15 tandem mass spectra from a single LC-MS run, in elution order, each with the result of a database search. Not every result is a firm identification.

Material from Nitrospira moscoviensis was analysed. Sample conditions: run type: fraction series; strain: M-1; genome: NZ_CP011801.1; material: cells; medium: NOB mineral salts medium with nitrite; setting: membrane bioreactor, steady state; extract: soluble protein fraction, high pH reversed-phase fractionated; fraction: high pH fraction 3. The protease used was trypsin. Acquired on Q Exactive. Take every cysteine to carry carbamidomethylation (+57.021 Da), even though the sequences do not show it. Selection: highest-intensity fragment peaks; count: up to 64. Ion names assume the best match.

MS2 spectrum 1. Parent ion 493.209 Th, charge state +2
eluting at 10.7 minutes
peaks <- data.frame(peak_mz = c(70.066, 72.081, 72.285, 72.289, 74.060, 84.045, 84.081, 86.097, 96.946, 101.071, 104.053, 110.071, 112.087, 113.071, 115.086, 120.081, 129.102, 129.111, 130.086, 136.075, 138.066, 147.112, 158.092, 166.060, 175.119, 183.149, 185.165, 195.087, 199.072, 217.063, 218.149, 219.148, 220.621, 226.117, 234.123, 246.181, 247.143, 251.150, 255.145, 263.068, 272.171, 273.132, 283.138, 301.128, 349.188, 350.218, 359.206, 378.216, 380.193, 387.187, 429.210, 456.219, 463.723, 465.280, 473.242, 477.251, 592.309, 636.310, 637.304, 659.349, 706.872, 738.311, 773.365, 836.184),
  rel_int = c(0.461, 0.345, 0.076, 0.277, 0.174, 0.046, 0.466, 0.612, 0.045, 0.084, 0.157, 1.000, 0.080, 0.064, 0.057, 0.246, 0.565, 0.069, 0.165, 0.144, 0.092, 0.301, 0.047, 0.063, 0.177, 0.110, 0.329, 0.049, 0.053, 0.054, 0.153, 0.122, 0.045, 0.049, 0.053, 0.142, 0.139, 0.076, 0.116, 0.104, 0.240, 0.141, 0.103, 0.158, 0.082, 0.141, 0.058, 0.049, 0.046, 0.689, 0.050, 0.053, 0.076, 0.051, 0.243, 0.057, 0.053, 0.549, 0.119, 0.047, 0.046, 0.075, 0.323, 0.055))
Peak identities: 129.10 -> y1-H2O | 84.08 -> Imm-K-NH3 | 72.08 -> Imm-V | 147.11 -> y1 | 130.09 -> y1-NH3 | 104.05 -> Imm-M | 218.15 -> y2 | 263.07 -> b2 | 101.07 -> Imm-Q | 349.19 -> y3 | 477.25 -> y4 | 199.07 -> b2-CH4SO | 659.35 -> y6-CH4SO | 84.05 -> Imm-Q-NH3
Peptide call: M[Oxidation]DM[Oxidation]VQMAK [favoured] / M[Oxidation]DMVQM[Oxidation]AK [outside chance]
Further peaks fit a co-eluting peptide: VIHYNSPR (2+, m/z 493.26): 175.12 -> y1 | 272.17 -> y2 | 350.22 -> b3 | 473.24 -> y4 | 636.31 -> y5 | 773.37 -> y6

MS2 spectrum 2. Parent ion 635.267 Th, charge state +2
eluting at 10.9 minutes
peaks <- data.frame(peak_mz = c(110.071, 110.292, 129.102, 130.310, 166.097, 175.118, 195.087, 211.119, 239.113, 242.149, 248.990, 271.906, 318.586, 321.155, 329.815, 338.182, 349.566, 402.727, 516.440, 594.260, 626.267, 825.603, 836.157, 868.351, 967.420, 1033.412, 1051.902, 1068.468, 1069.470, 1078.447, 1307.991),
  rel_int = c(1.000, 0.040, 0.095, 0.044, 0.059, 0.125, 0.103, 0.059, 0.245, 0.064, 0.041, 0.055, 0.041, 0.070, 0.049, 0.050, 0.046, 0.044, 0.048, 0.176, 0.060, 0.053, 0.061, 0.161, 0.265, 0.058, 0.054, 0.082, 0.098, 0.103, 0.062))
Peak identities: 110.07 -> Imm-H | 239.11 -> b2 | 175.12 -> y1 | 321.16 -> y2-NH3 | 626.27 -> precursor-H2O 2+ | 211.12 -> a2 | 338.18 -> b3
Peptide call: HTVSCEAM[Oxidation]YR [probable]

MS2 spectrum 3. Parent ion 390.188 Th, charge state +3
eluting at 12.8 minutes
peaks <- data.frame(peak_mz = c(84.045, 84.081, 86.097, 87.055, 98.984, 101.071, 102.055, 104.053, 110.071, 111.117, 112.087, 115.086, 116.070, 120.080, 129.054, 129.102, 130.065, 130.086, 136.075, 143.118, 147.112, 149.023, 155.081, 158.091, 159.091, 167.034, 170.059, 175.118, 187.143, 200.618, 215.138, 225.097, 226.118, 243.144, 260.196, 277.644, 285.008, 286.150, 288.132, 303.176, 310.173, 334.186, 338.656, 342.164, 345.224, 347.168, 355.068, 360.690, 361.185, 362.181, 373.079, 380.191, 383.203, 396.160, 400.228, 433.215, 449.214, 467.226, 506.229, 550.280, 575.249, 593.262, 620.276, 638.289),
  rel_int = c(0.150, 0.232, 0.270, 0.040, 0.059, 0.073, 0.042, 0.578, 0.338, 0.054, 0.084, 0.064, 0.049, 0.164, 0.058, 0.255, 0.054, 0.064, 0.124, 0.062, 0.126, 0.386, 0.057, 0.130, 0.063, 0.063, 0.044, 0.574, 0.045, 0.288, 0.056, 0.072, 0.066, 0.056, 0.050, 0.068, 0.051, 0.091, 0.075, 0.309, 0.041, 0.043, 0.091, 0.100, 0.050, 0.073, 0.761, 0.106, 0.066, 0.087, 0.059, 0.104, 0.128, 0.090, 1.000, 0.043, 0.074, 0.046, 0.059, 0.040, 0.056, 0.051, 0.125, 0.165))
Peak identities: 400.23 -> y4 | 104.05 -> Imm-M | 175.12 -> y1 | 110.07 -> Imm-H | 303.18 -> y3 | 200.62 -> y4 2+ | 86.10 -> Imm-L/I | 638.29 -> b6 | 84.05 -> Imm-E-H2O | 158.09 -> y1-NH3 | 383.20 -> y4-NH3 | 620.28 -> b6-H2O | 380.19 -> b3 | 286.15 -> y3-NH3 | 396.16 -> HSGN internal | 362.18 -> b3-H2O | 112.09 -> Imm-R-NH3 | 449.21 -> b4-H2O | 225.10 -> HS internal | 226.12 -> PGA internal | 506.23 -> b5-H2O | 155.08 -> PG internal | 215.14 -> a2 | 467.23 -> b4 | 102.06 -> a1 | 87.06 -> Imm-N
Peptide call: ELHSGNMPGAR [secure]

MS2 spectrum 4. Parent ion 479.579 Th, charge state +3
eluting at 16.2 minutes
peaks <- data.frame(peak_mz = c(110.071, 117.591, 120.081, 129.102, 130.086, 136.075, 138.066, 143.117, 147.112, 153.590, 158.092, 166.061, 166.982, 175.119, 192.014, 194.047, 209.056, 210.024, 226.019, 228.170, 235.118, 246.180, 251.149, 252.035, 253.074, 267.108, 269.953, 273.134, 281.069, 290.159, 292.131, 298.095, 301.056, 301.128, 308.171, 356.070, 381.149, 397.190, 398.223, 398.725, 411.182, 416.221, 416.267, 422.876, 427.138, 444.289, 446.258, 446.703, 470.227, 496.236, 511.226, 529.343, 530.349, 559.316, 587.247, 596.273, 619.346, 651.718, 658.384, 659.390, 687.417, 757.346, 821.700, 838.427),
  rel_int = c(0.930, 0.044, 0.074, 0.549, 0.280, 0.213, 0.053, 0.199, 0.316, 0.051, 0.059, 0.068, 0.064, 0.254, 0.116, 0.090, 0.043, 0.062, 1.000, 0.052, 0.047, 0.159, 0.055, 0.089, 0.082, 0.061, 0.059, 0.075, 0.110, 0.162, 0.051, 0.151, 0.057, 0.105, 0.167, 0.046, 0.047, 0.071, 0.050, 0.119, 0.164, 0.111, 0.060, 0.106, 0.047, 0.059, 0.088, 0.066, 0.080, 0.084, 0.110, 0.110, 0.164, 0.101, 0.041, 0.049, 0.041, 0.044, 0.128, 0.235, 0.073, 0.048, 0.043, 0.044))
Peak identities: 110.07 -> Imm-H | 129.10 -> y1-H2O | 147.11 -> y1 | 130.09 -> y1-NH3 | 136.08 -> Imm-Y | 143.12 -> a2 | 308.17 -> b3 | 290.16 -> b3-H2O | 246.18 -> y2 | 422.88 -> y11 3+ | 446.26 -> y4 | 496.24 -> b9 2+ | 228.17 -> y2-H2O | 596.27 -> b11 2+ | 757.35 -> b7 | 838.43 -> y8
Peptide call: GLHYQTGPHAEVK [probable]

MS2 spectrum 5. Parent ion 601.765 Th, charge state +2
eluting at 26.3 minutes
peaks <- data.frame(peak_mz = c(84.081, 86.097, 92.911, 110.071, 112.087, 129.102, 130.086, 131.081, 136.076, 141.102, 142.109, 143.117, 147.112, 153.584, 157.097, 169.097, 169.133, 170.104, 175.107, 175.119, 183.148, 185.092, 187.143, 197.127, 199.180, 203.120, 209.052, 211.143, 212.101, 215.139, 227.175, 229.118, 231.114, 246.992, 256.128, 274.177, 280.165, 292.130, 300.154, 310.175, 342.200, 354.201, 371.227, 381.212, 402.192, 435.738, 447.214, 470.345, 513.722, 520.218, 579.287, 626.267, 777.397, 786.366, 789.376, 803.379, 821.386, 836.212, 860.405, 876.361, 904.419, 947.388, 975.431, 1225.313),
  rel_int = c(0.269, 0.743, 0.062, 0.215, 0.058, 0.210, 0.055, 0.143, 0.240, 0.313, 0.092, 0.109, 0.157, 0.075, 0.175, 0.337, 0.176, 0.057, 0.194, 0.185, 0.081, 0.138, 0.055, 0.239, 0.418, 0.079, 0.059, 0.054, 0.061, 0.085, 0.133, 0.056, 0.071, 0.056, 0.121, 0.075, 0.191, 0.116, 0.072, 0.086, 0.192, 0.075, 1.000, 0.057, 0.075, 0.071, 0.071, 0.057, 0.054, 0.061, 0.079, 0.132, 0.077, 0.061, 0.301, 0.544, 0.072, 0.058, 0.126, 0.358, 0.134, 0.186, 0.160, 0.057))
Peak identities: 876.36 -> y7 | 136.08 -> Imm-Y | 947.39 -> y8 | 175.12 -> y1 | 131.08 -> a2 | 626.27 -> y5 | 256.13 -> b3 | 112.09 -> Imm-R-NH3 | 513.72 -> y9-H2O 2+
Peptide call: SAPASYYCAGR [probable]

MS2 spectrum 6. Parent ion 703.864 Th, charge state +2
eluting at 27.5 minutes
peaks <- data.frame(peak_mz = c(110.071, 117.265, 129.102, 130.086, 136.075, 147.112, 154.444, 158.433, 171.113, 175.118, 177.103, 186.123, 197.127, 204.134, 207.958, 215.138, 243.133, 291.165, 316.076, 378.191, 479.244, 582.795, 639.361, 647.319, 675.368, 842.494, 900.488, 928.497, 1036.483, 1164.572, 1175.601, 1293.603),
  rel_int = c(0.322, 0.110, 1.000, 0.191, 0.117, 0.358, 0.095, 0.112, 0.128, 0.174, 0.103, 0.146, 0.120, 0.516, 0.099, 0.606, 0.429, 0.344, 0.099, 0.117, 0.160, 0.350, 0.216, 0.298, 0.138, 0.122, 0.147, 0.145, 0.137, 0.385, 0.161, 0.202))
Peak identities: 129.10 -> y1-H2O | 215.14 -> a2 | 204.13 -> y2 | 243.13 -> b2 | 147.11 -> y1 | 291.17 -> y3 | 647.32 -> y12 2+ | 130.09 -> y1-NH3 | 479.24 -> y5 | 186.12 -> y2-H2O | 675.37 -> y7 | 197.13 -> PV internal
Peptide call: IEGFERPVTSSGK [secure]

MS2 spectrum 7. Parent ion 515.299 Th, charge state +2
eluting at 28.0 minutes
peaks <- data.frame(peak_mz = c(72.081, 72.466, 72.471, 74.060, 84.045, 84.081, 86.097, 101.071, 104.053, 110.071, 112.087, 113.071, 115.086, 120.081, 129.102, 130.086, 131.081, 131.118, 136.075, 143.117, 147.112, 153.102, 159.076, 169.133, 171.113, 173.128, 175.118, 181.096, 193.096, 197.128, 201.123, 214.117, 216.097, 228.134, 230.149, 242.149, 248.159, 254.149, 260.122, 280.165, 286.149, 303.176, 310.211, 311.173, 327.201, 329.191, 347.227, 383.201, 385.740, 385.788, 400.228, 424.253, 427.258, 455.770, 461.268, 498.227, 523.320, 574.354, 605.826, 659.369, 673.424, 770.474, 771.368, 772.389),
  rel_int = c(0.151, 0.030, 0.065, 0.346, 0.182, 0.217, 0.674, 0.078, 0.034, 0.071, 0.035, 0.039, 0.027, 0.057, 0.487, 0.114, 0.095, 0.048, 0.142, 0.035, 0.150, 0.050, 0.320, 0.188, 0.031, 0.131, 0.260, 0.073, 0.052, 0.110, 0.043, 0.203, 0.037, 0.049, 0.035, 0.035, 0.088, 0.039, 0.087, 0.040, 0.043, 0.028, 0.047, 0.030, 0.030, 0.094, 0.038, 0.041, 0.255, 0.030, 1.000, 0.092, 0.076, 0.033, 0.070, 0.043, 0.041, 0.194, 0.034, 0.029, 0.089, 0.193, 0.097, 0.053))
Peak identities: 86.10 -> Imm-L/I | 129.10 -> y1-H2O | 74.06 -> a1 | 159.08 -> b2 | 385.74 -> y7 2+ | 84.08 -> Imm-K-NH3 | 574.35 -> y5 | 770.47 -> y7 | 72.08 -> Imm-V | 147.11 -> y1 | 130.09 -> y1-NH3 | 131.08 -> a2 | 424.25 -> PVLN internal | 673.42 -> y6 | 248.16 -> y2 | 260.12 -> b3 | 427.26 -> y8-H2O 2+ | 461.27 -> y4 | 310.21 -> PVL internal | 523.32 -> PVLNV internal | 347.23 -> y3 | 230.15 -> y2-H2O | 455.77 -> y9-H2O 2+ | 327.20 -> VLN internal
Peptide call: TGTPVLNVTK [secure]

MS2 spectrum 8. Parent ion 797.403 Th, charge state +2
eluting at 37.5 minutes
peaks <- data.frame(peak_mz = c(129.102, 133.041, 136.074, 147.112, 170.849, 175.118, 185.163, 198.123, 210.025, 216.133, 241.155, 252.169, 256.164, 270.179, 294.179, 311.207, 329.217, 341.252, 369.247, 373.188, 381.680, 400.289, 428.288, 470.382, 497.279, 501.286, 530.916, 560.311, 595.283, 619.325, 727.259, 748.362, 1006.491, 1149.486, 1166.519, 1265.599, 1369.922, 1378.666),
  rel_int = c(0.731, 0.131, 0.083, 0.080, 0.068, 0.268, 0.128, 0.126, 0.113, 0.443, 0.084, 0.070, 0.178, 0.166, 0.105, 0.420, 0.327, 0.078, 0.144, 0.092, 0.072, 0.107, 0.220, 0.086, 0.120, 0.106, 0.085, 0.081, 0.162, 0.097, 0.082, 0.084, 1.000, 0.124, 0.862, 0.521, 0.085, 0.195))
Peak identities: 1006.49 -> y9 | 1166.52 -> y10 | 1265.60 -> y11 | 216.13 -> b2 | 311.21 -> b3-H2O | 329.22 -> b3 | 175.12 -> y1 | 428.29 -> b4 | 1378.67 -> y12 | 595.28 -> y5 | 133.04 -> Imm-C(cam) | 198.12 -> b2-H2O | 1149.49 -> y10-NH3 | 400.29 -> a4 | 501.29 -> KLVC internal | 373.19 -> LVC internal | 136.07 -> Imm-Y | 341.25 -> KLV internal
Peptide call: SKLVCPSNLAYGER [probable]

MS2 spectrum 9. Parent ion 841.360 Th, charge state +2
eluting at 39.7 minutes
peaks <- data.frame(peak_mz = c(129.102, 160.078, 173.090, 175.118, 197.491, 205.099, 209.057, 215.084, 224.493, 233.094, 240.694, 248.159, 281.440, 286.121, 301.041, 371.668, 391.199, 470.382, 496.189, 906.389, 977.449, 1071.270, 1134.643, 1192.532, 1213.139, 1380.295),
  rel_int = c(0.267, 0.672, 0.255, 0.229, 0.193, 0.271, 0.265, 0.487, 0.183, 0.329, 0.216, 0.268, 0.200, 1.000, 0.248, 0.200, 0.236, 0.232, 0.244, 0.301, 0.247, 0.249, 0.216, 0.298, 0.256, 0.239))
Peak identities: 286.12 -> b3-H2O | 215.08 -> b2-H2O | 233.09 -> b2 | 906.39 -> y7 | 1192.53 -> y10 | 205.10 -> a2 | 248.16 -> y2 | 129.10 -> y1-H2O | 173.09 -> TA internal | 977.45 -> y8
Peptide call: MTAADSQAYCTAYTK [probable]

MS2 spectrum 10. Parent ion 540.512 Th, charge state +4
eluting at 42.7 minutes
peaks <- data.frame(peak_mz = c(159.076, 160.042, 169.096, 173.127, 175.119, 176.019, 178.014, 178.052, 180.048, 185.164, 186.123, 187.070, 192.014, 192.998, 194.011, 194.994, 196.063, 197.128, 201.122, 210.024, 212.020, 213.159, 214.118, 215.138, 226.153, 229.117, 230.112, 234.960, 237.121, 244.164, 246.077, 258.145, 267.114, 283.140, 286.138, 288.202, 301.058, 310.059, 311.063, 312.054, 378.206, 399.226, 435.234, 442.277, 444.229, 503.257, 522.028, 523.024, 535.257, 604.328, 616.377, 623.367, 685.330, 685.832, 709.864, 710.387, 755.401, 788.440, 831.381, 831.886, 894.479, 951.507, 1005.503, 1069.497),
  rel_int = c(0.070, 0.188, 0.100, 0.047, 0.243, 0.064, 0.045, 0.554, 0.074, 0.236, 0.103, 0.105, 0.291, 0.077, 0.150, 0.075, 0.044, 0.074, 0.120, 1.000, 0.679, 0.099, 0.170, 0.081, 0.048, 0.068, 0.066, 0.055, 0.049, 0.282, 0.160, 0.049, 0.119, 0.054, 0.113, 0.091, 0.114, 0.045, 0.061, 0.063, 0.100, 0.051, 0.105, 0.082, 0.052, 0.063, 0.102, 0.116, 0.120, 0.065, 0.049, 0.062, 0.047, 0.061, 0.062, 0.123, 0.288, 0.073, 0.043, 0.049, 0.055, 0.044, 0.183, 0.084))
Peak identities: 175.12 -> y1 | 1005.50 -> y9-CH4SO | 710.39 -> y6 | 535.26 -> y9 2+ | 286.14 -> b3 | 187.07 -> b2 | 288.20 -> y2 | 1069.50 -> y9 | 159.08 -> a2 | 503.26 -> y9-CH4SO 2+ | 623.37 -> y5 | 685.83 -> y12 2+ isotope | 399.23 -> b4 | 258.15 -> a3 | 831.89 -> y14 2+ isotope | 685.33 -> y12 2+ | 831.38 -> y14 2+
Peptide call: ADVIVEYDGKPM[Oxidation]DSPTHLR [probable]

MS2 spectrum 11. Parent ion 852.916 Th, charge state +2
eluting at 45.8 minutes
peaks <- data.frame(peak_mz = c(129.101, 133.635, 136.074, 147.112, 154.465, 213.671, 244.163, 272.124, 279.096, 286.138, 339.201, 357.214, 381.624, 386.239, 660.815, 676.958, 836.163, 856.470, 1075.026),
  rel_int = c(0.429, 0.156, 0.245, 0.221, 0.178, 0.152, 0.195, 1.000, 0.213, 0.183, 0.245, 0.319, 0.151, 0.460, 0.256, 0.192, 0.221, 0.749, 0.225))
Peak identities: 272.12 -> b3 | 856.47 -> y8 | 386.24 -> y4 | 129.10 -> y1-H2O | 660.82 -> y12 2+ | 136.07 -> Imm-Y | 147.11 -> y1 | 279.10 -> YD internal | 286.14 -> DGI internal
Peptide call: VDGIYDADPMKNPAAK [probable]

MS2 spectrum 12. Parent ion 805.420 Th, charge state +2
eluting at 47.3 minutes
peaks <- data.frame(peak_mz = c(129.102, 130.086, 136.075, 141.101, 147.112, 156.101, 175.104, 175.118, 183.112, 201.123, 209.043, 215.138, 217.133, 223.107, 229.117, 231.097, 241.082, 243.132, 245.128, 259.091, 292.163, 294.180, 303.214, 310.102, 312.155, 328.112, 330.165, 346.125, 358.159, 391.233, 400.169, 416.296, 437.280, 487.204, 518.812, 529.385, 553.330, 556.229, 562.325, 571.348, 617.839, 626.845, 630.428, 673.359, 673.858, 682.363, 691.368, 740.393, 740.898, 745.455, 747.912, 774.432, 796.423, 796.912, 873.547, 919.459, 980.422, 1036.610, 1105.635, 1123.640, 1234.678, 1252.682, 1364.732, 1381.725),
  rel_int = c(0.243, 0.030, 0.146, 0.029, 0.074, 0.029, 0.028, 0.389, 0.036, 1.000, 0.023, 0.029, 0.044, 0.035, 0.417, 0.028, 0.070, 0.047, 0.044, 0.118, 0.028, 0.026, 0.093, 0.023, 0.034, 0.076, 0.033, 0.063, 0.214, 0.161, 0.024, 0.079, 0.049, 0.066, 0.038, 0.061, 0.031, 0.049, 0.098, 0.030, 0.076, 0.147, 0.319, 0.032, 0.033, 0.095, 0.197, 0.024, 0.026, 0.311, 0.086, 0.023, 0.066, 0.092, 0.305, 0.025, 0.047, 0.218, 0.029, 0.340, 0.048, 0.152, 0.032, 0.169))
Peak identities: 201.12 -> a2 | 229.12 -> b2 | 175.12 -> y1 | 1123.64 -> y9 | 630.43 -> y5 | 745.46 -> y6 | 873.55 -> y7 | 1036.61 -> y8 | 358.16 -> b3 | 691.37 -> y11 2+ | 1381.73 -> y11 | 1252.68 -> y10 | 626.85 -> y10 2+ | 136.08 -> Imm-Y | 259.09 -> EE internal | 562.33 -> y9 2+ | 682.36 -> y11-H2O 2+ | 303.21 -> y2 | 796.91 -> precursor-NH3 2+ | 747.91 -> y12 2+ | 416.30 -> y3 | 328.11 -> EES-H2O internal | 617.84 -> y10-H2O 2+ | 241.08 -> EE-H2O internal | 487.20 -> b4 | 796.42 -> precursor-H2O 2+ | 346.13 -> EES internal | 529.39 -> y4 | 437.28 -> y7 2+ | 556.23 -> b5-H2O | 1234.68 -> y10-H2O | 243.13 -> IE internal | 980.42 -> b8 | 518.81 -> y8 2+ | 330.17 -> a3 | 1105.64 -> y9-H2O | 215.14 -> TI internal | 292.16 -> YK internal | 231.10 -> EE-CO internal
Peptide call: DIEESYKDTILKR [secure]

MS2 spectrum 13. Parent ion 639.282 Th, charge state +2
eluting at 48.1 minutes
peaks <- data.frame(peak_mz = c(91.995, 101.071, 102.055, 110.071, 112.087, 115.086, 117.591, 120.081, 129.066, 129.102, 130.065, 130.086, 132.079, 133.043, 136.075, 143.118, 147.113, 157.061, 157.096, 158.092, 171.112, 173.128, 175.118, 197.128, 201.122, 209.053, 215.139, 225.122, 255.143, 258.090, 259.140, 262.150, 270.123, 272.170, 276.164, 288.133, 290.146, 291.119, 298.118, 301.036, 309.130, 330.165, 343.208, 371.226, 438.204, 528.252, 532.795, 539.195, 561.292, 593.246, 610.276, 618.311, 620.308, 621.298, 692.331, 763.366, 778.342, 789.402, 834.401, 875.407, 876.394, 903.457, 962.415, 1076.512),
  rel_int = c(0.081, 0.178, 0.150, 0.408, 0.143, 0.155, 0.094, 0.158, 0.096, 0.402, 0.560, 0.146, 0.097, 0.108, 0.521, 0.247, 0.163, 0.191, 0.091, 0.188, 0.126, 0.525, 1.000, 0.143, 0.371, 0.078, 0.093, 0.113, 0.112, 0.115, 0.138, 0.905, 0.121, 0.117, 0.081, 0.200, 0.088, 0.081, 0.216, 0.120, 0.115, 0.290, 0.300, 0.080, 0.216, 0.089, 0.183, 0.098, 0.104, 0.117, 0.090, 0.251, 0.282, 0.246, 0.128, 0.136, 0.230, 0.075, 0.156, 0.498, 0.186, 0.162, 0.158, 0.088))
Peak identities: 175.12 -> y1 | 262.15 -> y2 | 875.41 -> y8 | 618.31 -> y6 | 778.34 -> y7 | 298.12 -> b2-H2O | 438.20 -> y8 2+ | 288.13 -> a2 | 158.09 -> y1-NH3 | 102.06 -> a1 | 112.09 -> Imm-R-NH3 | 133.04 -> Imm-C(cam) | 561.29 -> y5
Peptide call: EWSPCGIADSR [secure]
Further peaks fit a co-eluting peptide: TVEIAAYADAPR (2+, m/z 638.83): 201.12 -> b2 | 272.17 -> y2 | 330.17 -> b3 | 343.21 -> y3 | 692.33 -> y6 | 763.37 -> y7

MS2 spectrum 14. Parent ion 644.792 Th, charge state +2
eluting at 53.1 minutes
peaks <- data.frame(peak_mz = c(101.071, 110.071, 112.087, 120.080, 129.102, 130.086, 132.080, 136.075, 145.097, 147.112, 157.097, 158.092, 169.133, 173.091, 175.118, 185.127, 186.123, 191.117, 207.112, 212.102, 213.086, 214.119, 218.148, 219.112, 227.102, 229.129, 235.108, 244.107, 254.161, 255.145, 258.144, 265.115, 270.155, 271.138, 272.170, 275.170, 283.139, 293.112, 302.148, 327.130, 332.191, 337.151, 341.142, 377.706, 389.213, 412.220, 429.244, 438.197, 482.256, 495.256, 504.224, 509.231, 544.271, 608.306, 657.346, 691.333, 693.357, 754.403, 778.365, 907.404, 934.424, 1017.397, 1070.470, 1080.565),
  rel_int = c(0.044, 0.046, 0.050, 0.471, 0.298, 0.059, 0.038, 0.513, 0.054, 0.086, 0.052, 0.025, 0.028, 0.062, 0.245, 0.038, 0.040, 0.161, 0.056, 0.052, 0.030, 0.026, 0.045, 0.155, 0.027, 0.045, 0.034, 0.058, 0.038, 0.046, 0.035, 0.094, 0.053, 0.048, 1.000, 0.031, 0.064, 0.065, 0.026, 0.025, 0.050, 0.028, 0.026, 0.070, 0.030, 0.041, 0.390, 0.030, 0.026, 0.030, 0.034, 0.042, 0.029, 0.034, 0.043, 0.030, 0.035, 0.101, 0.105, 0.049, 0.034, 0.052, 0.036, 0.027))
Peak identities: 136.08 -> Imm-Y | 120.08 -> Imm-F | 429.24 -> y4 | 129.10 -> y1-H2O | 191.12 -> a2 | 219.11 -> b2 | 778.37 -> y7 | 147.11 -> y1 | 283.14 -> PNA internal | 130.09 -> y1-NH3 | 332.19 -> y3 | 907.40 -> y8 | 218.15 -> y2 | 412.22 -> y4-NH3 | 1070.47 -> y9 | 691.33 -> y6 | 544.27 -> y5 | 327.13 -> DPN internal
Peptide call: FAYESFDPNAK [secure]

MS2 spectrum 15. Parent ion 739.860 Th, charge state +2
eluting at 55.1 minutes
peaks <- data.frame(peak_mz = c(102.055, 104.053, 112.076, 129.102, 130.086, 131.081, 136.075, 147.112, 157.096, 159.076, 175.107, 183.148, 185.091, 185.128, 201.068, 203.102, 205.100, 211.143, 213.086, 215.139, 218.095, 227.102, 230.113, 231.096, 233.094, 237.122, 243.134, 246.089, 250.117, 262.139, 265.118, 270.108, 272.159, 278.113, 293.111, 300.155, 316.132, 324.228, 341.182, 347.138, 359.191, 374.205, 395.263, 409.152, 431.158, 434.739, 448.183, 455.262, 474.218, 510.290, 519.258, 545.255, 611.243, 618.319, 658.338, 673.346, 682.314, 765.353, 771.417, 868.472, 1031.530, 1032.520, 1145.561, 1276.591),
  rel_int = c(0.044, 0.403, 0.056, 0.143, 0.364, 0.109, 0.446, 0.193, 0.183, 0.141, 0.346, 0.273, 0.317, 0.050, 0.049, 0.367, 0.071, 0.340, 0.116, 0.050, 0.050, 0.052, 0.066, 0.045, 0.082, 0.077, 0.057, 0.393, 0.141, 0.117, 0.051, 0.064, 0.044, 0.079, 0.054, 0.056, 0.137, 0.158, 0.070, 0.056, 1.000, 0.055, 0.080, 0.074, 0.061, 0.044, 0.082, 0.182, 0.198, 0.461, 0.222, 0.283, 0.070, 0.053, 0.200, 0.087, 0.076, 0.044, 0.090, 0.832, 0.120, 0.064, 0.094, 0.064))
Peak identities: 359.19 -> y3 | 868.47 -> y8 | 510.29 -> PIIAD internal | 136.08 -> Imm-Y | 104.05 -> Imm-M | 246.09 -> MN internal | 203.10 -> b2 | 130.09 -> y1-NH3 | 175.11 -> a2 | 211.14 -> PI internal | 185.09 -> b2-H2O | 545.26 -> y5 | 183.15 -> PI-CO internal | 658.34 -> y6 | 474.22 -> y4 | 147.11 -> y1 | 324.23 -> PII internal | 129.10 -> y1-H2O | 250.12 -> NY-CO internal | 316.13 -> b3-H2O | 1031.53 -> y9 | 262.14 -> y2 | 213.09 -> DP internal | 1145.56 -> y10 | 771.42 -> y7 | 448.18 -> b4 | 233.09 -> TM internal | 395.26 -> PIIA internal | 278.11 -> NY internal | 409.15 -> MNY internal | 205.10 -> TM-CO internal | 611.24 -> b5 | 341.18 -> y3-H2O | 431.16 -> b4-NH3 | 300.16 -> IAD internal | 347.14 -> TMN internal | 374.21 -> YPI internal | 218.10 -> MN-CO internal | 185.13 -> IA internal | 434.74 -> y8 2+
Peptide call: TTMNYPIIADPDK [secure]